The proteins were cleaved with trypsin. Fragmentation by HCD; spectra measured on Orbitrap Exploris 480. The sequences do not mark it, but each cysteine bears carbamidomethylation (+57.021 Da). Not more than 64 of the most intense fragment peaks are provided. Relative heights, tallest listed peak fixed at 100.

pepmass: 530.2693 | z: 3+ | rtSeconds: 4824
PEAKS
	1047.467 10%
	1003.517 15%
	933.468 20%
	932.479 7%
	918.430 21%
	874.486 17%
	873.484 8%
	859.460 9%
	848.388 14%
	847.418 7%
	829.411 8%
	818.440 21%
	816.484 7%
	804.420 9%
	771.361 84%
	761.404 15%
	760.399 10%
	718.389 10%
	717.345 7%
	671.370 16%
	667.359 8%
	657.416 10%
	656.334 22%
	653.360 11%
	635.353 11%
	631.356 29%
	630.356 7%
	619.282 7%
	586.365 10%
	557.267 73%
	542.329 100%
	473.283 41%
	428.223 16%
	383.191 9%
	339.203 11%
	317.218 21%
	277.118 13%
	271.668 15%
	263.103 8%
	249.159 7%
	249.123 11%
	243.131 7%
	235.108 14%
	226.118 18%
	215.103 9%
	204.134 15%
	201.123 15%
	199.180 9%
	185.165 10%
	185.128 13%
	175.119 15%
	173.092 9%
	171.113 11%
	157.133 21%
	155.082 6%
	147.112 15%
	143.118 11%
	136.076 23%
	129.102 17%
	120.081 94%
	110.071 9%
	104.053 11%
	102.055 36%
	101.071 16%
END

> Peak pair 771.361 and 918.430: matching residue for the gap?
A gap of 147.069 fits phenylalanine (F), residue mass 147.068.

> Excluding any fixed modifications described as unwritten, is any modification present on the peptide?
None.

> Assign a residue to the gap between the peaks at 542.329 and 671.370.
They sit 129.041 apart, and that matches glutamate (E) (residue mass 129.043).

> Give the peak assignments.
147.112 y1+ +K
204.134 y2+ +G
317.218 y3+ +L
542.329 y5+ +PQ
271.668 y5++
671.370 y6+ +E
818.440 y7+ +F
933.468 y8+ +D
428.223 b4+
557.267 b5+ +E
656.334 b6+ +V
771.361 b7+ +D
918.430 b8+ +F
1047.467 b9+ +E
129.102 y1-H2O+
653.360 y6-H2O+
143.118 int(LG-CO)
171.113 int(LG)
215.103 int(VD)
226.118 int(PQ)
235.108 int(DF-CO)
249.123 int(FE-CO)
263.103 int(DF)
277.118 int(FE)
339.203 int(PQL)
101.071 Imm-Q
102.055 Imm-E
120.081 Imm-F

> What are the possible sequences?
DRGVEVDFEPQLGK - almost certain
Probably mixed in: LLEHPDVQAIGLGAR (3+, m/z 530.30): y1+ 175.119, y5+ 473.283, y6+ 586.365, b7+ 804.420, b8+ 932.479, b9+ 1003.517